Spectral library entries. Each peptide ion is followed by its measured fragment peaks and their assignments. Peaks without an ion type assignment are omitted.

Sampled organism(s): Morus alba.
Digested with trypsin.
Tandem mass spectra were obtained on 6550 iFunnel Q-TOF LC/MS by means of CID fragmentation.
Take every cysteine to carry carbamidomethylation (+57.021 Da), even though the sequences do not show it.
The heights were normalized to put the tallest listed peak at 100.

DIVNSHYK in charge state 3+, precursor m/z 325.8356
201.122 : 100 a2
374.192 : 59 y6++
72.079 : 32 imm V
86.096 : 15 imm L/I
648.311 : 15 y5
534.273 : 11 y4
88.038 : 8 a1
214.121 : 7 int VN
229.119 : 7 b2
310.173 : 3 y2
Estimated confidence: 0.85

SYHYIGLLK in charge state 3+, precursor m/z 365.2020
86.095 : 100 imm L/I
503.789 : 69 y8++
60.044 : 60 a1
430.304 : 56 y4
388.168 : 29 b3
551.225 : 23 b4
422.254 : 20 y7++
721.324 : 18 b6
223.105 : 14 a2
370.151 : 13 b3-H2O
110.069 : 12 imm H
533.218 : 11 b4-H2O
Estimated confidence: 0.90

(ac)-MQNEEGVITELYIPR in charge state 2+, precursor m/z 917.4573
272.171 : 100 y2
385.255 : 50 y3
830.332 : 35 b7
891.493 : 34 y7
1004.574 : 27 y8
86.097 : 24 imm L/I
731.259 : 24 b6
545.198 : 16 b4
943.417 : 13 b8
1160.658 : 11 y10
416.154 : 10 b3
661.407 : 10 y5
821.925 : 9 y14-H2O++
Estimated confidence: 0.99

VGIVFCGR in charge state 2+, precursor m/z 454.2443
86.096 : 100 imm L/I
539.239 : 82 y4
270.181 : 69 b3
638.305 : 51 y5
72.079 : 42 imm V
376.194 : 20 y6++
808.418 : 20 y7
157.095 : 19 b2
120.081 : 19 imm F
751.404 : 18 y6
133.041 : 9 imm C(cam)
Estimated confidence: 0.98